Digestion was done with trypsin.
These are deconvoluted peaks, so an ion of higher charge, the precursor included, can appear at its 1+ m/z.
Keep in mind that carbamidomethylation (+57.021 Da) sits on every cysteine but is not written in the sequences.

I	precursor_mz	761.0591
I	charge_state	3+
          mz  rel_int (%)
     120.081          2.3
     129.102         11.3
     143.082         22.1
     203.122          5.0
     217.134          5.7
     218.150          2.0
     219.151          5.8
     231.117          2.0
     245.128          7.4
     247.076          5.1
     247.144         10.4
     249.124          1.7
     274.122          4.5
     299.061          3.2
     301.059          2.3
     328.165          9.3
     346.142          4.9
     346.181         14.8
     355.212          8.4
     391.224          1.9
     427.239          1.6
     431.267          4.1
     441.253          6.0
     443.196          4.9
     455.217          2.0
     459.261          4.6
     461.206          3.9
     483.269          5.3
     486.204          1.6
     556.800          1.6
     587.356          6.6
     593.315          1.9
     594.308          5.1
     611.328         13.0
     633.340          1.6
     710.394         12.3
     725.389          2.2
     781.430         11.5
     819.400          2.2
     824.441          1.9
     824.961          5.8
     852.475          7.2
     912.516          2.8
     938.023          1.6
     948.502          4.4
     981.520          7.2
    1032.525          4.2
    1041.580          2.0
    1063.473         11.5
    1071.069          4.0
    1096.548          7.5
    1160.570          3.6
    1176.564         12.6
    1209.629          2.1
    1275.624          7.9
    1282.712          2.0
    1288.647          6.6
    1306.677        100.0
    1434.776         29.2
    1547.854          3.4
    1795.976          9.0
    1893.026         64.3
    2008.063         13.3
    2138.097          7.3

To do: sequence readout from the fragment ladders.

For precursor m/z 761.0591 and charge 3+: neutral mass 2280.155 Da.

y series, read from the C-terminus, beginning at water plus a proton (19.018):
y2 218.150: +199.132 = possibly A + K (order not shown)
y3 355.212: +137.062 = H
y4 483.269: +128.057 = Q
y5 611.328: +128.059 = Q
y6 710.394: +99.066 = V
y7 781.430: +71.036 = A
y8 852.475: +71.045 = A
y9 981.520: +129.045 = E
y10 1096.548: +115.028 = D
y11 1209.629: +113.081 = L/I
y12 1306.677: +97.048 = P
y13 1434.776: +128.099 = K
y14 1547.854: +113.078 = L/I
y16 1795.976: +248.122 = possibly F + T (order not shown)
y17 1893.026: +97.050 = P
y18 2008.063: +115.037 = D
Difference between MH+ and the last y ion: 273.10 = possibly C(+57.02) + L/I, or S + W (order not shown)

We read the b series from the N-terminus, starting from a proton (1.007):
b? 143.082: +142.075 = a gap consistent with A + A
b? 274.122: +131.040 = M
b? 486.204: +212.082 = possibly D + P (order not shown)

The steps fix [142.075]MDP[248.122]LKPLDEAAVQQH[199.132], where a mass stands for residues that they leave open. I and L are not distinguished.

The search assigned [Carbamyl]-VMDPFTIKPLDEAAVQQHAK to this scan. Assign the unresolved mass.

142.075 Da is [Carbamyl]-V, whose residues add up to 142.074.
248.122 Da is FT, whose residues add up to 248.116.
199.132 Da is AK, whose residues add up to 199.132.
The peptide's calculated mass is 2280.157 Da.

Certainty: strong
Peak labels:
* 120.081 = imm(F)
* 129.102 = y1-H2O
* 143.082 = b1
* 217.134 = internal PF-CO
* 218.150 = y2
* 245.128 = internal PF
* 247.076 = internal MD
* 249.124 = internal FT
* 274.122 = b2
* 355.212 = y3
* 391.224 = y7^2
* 455.217 = internal PLDE
* 459.261 = internal PFTI
* 461.206 = internal DPFT
* 483.269 = y4
* 486.204 = b4
* 587.356 = internal PFTIK
* 593.315 = b10^2
* 594.308 = y5-NH3
* 611.328 = y5
* 710.394 = y6
* 781.430 = y7
* 824.961 = y15^2
* 852.475 = y8
* 938.023 = y17-H2O^2
* 981.520 = y9
* 1032.525 = b18^2
* 1096.548 = y10
* 1209.629 = y11
* 1288.647 = y12-H2O
* 1306.677 = y12
* 1434.776 = y13
* 1547.854 = y14
* 1795.976 = y16
* 1893.026 = y17
* 2008.063 = y18